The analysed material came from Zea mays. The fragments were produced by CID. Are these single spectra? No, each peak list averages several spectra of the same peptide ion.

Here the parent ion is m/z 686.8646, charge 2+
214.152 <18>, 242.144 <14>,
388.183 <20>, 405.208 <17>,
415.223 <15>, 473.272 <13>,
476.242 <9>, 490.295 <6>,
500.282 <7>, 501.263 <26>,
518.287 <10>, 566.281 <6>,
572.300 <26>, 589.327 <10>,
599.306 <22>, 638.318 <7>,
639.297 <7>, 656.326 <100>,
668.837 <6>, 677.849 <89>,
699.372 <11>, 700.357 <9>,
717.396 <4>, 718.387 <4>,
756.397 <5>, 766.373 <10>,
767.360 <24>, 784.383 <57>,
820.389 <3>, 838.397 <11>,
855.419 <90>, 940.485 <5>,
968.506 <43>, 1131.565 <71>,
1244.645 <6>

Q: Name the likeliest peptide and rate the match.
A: QIYLAQGPSGPNK, probability 0.99

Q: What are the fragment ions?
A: [(214.152, "a2"), (242.144, "b2"), (388.183, "b3-NH3"), (405.208, "b3"), (415.223, "y4"), (476.242, "y10-NH3^2"), (490.295, "a4"), (500.282, "b4-H2O"), (501.263, "b4-NH3"), (518.287, "b4"), (566.281, "y11^2"), (572.300, "b5-NH3"), (589.327, "b5"), (599.306, "y6"), (638.318, "y7-H2O"), (639.297, "y7-NH3"), (656.326, "y7"), (677.849, "p-H2O^2"), (699.372, "b6-H2O"), (700.357, "b6-NH3"), (756.397, "b7-H2O"), (766.373, "y8-H2O"), (767.360, "y8-NH3"), (784.383, "y8"), (838.397, "y9-NH3"), (855.419, "y9"), (940.485, "b9-H2O"), (968.506, "y10"), (1131.565, "y11"), (1244.645, "y12")]

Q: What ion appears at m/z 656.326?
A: Ion: y7. m/z: 656.326. Corresponds to the last 7 residues (GPSGPNK), charge 1+.